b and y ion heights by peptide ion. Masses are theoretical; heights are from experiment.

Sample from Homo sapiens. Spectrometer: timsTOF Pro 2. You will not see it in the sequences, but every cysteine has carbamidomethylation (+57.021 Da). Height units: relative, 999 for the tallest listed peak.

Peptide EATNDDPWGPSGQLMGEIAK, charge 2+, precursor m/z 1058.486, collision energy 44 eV
1585.768		617 <y15>
1470.741		386 <y14>
1187.609		148 <y12>
1130.587		695 <y11>
986.385		394 <b9>
946.503		429 <y9>
929.364		972 <b8>
761.423		375 <y7>
743.284		624 <b7>
648.339		433 <y6>
646.231		535 <b6>
531.205		535 <b5>
517.298		792 <y5>
460.277		472 <y4>
302.135		429 <b3>
218.150		999 <y2>

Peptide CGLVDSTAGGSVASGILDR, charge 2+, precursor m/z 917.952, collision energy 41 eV
1405.692		129 <y15>
1104.499		544 <b12>
1102.585		678 <y12>
1031.548		302 <y11>
1005.431		613 <b11>
918.399		717 <b10>
917.505		702 <y9>
830.473		445 <y8>
804.356		643 <b8>
733.319		761 <b7>
731.405		564 <y7>
660.367		915 <y6>
545.239		495 <b5>
430.212		366 <b4>
403.230		430 <y3>
331.143		999 <b3>

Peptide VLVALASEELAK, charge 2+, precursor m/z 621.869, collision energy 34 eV
1143.662		153 <y11>
1030.578		294 <y10>
931.509		482 <y9>
912.504		221 <b9>
860.472		440 <y8>
747.388		885 <y7>
676.351		999 <y6>
589.319		464 <y5>
567.386		177 <b6>
496.349		283 <b5>
460.277		173 <y4>
383.265		226 <b4>
331.234		225 <y3>
312.228		436 <b3>
213.160		508 <b2>